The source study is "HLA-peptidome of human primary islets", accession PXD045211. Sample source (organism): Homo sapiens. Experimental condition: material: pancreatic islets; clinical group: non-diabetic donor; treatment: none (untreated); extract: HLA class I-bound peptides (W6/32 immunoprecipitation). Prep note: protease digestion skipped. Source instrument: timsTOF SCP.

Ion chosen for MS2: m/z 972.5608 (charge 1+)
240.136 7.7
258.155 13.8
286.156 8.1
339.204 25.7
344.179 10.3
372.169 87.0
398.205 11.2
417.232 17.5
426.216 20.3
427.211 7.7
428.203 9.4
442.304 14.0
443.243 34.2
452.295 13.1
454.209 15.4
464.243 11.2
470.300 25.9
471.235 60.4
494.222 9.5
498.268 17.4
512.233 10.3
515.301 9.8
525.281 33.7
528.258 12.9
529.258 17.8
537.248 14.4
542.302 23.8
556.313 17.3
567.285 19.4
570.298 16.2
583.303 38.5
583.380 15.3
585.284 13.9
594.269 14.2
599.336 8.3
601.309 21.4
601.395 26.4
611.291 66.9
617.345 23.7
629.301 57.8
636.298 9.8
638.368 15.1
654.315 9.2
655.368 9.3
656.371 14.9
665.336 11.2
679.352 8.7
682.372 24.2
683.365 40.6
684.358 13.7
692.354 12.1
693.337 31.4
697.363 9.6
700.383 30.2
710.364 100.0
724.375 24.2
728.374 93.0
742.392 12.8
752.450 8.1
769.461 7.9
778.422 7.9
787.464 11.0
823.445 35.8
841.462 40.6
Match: GQWVGTVLL
Conf.: 0.99
Chemical formula: C46H73N11O12 | Calculated monoisotopic mass: 971.5440 Da | Precursor mass error: +9.8 ppm | Share of listed intensity explained: 50% | Bonds covered: 7 of 8
Identified fragments: internal-WV at 286.156; a3 at 344.179; b3 at 372.169; a4 at 443.243; b4-NH3 at 454.209; b4 at 471.235; b5 at 528.258; y6-H2O at 583.380; a6 at 601.309; y6 at 601.395; b6-H2O at 611.291; b6 at 629.301; a7 at 700.383; b7-H2O at 710.364; b7 at 728.374; y7-H2O at 769.461; y7 at 787.464; b8-H2O at 823.445; b8 at 841.462